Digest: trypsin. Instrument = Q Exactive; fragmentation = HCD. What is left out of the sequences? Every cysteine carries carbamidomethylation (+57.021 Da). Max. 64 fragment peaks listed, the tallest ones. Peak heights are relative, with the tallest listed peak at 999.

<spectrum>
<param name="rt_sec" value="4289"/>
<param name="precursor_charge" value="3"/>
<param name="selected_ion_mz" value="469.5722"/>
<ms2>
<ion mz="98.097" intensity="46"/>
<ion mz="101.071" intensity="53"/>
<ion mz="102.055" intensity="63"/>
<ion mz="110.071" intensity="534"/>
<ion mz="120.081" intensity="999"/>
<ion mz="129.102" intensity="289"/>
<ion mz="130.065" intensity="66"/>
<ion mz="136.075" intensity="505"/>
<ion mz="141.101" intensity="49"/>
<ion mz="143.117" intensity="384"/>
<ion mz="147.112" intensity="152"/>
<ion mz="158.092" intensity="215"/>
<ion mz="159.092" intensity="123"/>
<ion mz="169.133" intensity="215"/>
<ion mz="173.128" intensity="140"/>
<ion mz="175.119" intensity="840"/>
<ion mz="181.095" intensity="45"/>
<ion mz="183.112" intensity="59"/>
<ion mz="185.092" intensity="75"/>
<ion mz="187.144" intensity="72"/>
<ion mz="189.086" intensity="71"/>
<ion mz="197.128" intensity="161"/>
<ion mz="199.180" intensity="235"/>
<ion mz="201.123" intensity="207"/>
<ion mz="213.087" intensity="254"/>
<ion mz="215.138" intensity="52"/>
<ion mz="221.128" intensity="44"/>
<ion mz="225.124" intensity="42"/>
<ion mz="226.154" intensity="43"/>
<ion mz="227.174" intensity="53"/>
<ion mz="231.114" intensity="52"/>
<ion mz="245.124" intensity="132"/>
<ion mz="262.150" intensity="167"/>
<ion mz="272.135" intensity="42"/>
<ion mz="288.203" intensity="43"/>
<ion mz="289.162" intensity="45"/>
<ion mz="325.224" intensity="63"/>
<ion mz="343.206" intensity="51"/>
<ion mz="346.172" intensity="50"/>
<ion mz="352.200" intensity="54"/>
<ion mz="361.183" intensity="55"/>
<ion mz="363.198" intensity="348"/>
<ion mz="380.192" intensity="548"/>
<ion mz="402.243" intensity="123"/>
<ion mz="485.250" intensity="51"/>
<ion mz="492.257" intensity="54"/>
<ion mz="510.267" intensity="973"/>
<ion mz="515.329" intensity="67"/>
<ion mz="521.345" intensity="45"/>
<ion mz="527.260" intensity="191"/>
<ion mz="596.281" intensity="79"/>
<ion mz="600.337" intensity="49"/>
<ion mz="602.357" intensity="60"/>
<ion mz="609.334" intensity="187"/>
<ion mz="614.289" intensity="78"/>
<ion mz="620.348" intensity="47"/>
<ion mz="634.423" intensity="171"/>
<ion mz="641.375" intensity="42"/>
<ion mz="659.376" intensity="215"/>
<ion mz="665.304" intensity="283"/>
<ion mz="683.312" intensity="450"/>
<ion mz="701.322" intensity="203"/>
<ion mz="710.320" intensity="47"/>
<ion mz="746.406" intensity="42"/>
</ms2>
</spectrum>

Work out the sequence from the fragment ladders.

For precursor m/z 469.5722 and charge 3+: neutral mass 1405.695 Da.

y ions, from the C-terminus, starting at water plus a proton (19.018):
y1 175.119: +156.101 = R
y2 262.150: +87.031 = S
y3 363.198: +101.048 = T
y4 510.267: +147.069 = F
y5 609.334: +99.067 = V
From the final y ion to the whole peptide (MH+): 797.37 = an unread stretch

b series, N-terminal residue first, counted from a proton (1.007):
b 380.192: +379.185 = an unread stretch
b 527.260: +147.068 = F
b 614.289: +87.029 = S
b 701.322: +87.033 = S

Joining the ladders at b 701.322 and y 609.334: 97.05 = P

So far the sequence reads <gap 379.185>FSSPVFTSR, with masses in place of the unread parts.

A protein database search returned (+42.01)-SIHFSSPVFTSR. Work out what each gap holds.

- (+42.01)-SIH: calculated 379.186, observed 379.185
The peptide's calculated mass is 1405.699 Da.

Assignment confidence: 0.99
What each peak is: 102.055 (a1+) | 110.071 (Imm-H) | 120.081 (Imm-F) | 158.092 (y1-NH3+) | 169.133 (internal PV-CO) | 175.119 (y1+) | 185.092 (internal SP) | 189.086 (internal TS) | 197.128 (internal PV) | 215.138 (a2+) | 225.124 (b2-H2O+) | 245.124 (y2-NH3+) | 262.150 (y2+) | 346.172 (y3-NH3+) | 352.200 (a3+) | 363.198 (y3+) | 380.192 (b3+) | 485.250 (internal IHFS) | 492.257 (y4-H2O+) | 510.267 (y4+) | 527.260 (b4+) | 596.281 (b5-H2O+) | 609.334 (y5+) | 614.289 (b5+) | 683.312 (b6-H2O+) | 701.322 (b6+)